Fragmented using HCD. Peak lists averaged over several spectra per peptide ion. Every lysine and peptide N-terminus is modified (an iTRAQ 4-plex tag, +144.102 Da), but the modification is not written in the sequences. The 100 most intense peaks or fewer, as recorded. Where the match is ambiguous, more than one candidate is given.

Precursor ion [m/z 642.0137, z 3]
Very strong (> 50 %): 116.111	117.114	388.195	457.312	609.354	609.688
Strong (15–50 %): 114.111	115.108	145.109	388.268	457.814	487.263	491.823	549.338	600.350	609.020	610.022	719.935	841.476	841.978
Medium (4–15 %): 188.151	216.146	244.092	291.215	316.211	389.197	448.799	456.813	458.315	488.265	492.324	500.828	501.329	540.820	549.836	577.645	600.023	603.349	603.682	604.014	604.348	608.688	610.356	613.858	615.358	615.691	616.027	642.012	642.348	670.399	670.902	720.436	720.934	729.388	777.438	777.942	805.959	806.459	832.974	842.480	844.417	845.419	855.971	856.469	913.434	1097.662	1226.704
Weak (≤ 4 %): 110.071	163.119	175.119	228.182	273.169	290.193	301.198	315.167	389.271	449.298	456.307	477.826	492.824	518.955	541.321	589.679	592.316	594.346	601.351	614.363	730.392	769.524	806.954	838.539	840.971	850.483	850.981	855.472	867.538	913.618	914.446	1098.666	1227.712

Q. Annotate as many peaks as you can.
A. 114.111 tag reporter, 115.108 tag reporter, 116.111 tag reporter, 117.114 tag reporter, 145.109 intact tag, 188.151 a1, 216.146 b1, 273.169 b2, 291.215 y1, 388.195 b3, 388.268 y2, 389.197 b3 iso1, 389.271 y2 iso1, 448.799 y5-NH3²⁺, 449.298 y5-NH3²⁺ iso1, 457.312 y5²⁺, 457.814 y5²⁺ iso1, 458.315 y5²⁺ iso2, 487.263 b4, 488.265 b4 iso1, 491.823 y6-H3PO4²⁺, 492.324 y6-H3PO4²⁺ iso1, 492.824 y6-H3PO4²⁺ iso2, 549.338 y7-H3PO4²⁺, 549.836 y7-H3PO4²⁺ iso1, 600.350 b5, 601.351 b5 iso1, 609.354 p-H3PO4³⁺, 609.688 p-H3PO4³⁺ iso1, 610.022 p-H3PO4³⁺ iso2, 610.356 p-H3PO4³⁺ iso3, 613.858 y8-H3PO4²⁺, 614.363 y8-H3PO4²⁺ iso1, 642.012 p³⁺, 642.348 p³⁺ iso1, 670.399 y9-H3PO4²⁺, 670.902 y9-H3PO4²⁺ iso1, 719.935 y10-H3PO4²⁺, 720.436 y10-H3PO4²⁺ iso1, 720.934 y10-H3PO4²⁺ iso2, 729.388 b6, 730.392 b6 iso1, 805.959 y12-H3PO4²⁺, 806.459 y12-H3PO4²⁺ iso1, 806.954 y12-H3PO4²⁺ iso2, 844.417 b7, 845.419 b7 iso1, 913.434 b8-H3PO4, 913.618 y5, 914.446 b8-H3PO4 iso1, 1097.662 y7-H3PO4, 1098.666 y7-H3PO4 iso1, 1226.704 y8-H3PO4, 1227.712 y8-H3PO4 iso1

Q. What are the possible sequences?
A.
1. AGDVLEDS[Phospho]PKRPK (0.99)

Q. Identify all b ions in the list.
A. b1, b2, b3, b4, b5, b6 and b7.